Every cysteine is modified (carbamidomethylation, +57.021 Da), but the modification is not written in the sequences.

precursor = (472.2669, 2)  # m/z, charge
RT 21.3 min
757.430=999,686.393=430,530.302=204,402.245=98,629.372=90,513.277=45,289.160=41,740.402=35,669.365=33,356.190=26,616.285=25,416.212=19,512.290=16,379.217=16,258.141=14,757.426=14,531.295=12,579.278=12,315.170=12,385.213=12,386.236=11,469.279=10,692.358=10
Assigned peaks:
- 289.160: y2
- 402.245: y3
- 530.302: y4
- 629.372: y5
- 686.393: y6
- 757.430: y7
- 379.217: y7++
- 258.141: b3
- 315.170: b4
- 385.213: y3-NH3
- 512.290: y4-H2O
- 513.277: y4-NH3
- 669.365: y6-NH3
- 740.402: y7-NH3
- 356.190: QIN internal
Interpretation: SVAGVQINR
Chance of being right: 99%
PTMs: none
Molecular formula: C39H70N14O13
Explained intensity: 95%
Bonds covered: 6 of 8
From protein: 3-ketoacyl-CoA thiolase (CCNA_00075, A0A0H3C565)
Protein positions: 81-89

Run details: The sample under study is from Caulobacter vibrioides NA1000. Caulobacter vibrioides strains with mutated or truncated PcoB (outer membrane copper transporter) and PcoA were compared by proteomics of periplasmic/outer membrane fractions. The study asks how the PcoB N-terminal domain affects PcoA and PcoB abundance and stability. The digesting enzyme was trypsin. The measurements were made on timsTOF Pro.